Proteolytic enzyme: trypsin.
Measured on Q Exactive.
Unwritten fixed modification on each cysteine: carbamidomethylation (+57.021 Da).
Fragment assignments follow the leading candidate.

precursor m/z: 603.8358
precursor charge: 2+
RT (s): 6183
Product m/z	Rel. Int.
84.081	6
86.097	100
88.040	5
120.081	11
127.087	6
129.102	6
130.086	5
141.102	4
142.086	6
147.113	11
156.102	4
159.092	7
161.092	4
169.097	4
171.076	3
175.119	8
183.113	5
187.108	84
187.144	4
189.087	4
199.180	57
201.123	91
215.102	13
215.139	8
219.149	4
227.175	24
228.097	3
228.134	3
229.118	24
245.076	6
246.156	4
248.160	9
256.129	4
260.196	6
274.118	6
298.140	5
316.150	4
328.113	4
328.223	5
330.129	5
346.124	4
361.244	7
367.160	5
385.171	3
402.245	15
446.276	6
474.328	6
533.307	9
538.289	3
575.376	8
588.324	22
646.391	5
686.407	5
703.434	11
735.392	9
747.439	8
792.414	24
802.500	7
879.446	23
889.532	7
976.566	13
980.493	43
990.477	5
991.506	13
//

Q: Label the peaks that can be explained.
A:
L/I immonium	86.097
F immonium	120.081
W immonium	159.092
int TS-CO	161.092
int TS-H2O	171.076
y1	175.119
int LT-CO	187.144
int TS	189.087
a2	199.180
int LT	215.139
b2	227.175
int GVA	228.134
y2	246.156
b3	328.223
y4	402.245
y10-H2O²⁺	538.289
y5	588.324
y6	735.392
y7	792.414
y8	879.446
y9	980.493

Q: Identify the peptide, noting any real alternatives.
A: LLTSGFWGVAR (99%)
Apparently also in the isolation window: DVDETISWIK, 2+, precursor 603.31. Ions: y1 147.113, b2 215.102, y2 260.196, b3 330.129, y3 446.276, y4 533.307, y5 646.391, y6 747.439, y8 991.506